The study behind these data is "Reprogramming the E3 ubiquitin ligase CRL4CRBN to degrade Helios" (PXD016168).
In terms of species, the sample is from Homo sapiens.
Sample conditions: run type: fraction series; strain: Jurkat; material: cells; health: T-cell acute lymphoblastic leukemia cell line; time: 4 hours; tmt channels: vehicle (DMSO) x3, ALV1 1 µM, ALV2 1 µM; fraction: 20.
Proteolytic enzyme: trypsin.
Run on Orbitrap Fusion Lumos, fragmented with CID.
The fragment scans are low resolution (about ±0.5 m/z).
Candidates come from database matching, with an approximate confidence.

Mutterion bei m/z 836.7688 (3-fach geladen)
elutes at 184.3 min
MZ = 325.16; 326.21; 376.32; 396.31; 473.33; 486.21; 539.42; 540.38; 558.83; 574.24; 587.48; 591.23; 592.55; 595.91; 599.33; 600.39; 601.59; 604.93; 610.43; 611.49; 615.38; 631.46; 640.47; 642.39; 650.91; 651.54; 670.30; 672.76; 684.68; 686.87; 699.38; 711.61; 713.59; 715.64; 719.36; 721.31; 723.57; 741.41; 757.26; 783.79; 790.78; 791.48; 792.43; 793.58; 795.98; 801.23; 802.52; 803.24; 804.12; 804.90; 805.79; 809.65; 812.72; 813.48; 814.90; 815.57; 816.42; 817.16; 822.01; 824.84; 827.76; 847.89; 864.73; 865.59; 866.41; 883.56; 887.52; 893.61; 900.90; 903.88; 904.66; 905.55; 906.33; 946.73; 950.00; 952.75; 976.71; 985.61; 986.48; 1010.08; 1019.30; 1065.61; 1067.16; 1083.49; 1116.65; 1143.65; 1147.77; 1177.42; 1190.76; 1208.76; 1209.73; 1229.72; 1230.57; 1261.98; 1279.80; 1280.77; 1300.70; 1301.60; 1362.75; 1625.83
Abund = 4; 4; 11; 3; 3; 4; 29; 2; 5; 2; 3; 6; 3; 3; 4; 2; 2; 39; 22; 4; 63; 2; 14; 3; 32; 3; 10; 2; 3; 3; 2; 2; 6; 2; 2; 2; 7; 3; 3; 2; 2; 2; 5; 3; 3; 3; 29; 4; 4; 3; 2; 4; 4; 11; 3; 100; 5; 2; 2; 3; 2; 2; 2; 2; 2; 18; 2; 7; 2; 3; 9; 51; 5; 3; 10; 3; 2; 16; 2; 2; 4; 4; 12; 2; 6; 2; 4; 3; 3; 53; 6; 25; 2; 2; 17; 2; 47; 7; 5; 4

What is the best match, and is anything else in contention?
(+229.16)-SEEGC(+57.02)IPNIAPDIC(+57.02)IAYK(+229.16), probability 0.99

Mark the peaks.
ion	m/z
y1	376.32
y2	539.42
y2 M+1	540.38
y8^2	604.93
y3	610.43
y3 M+1	611.49
b9^2	615.38
y9^2	640.47
b10^2	650.91
y4	723.57
b5	792.43
y12^2	802.52
b13^2	813.48
y5	883.56
b6-18	887.52
b14^2	893.61
b6	905.55
b15^2	950.00
b16^2	985.61
b17^2	1067.16
b8	1116.65
y8-18	1190.76
y8	1208.76
y8 M+1	1209.73
b9	1229.72
b9 M+1	1230.57
y9	1279.80
y9 M+1	1280.77
b10	1300.70
b10 M+1	1301.60
b13	1625.83

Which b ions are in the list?
b5, b6, b8, b9, b10, b13, b14, b15, b16 and b17.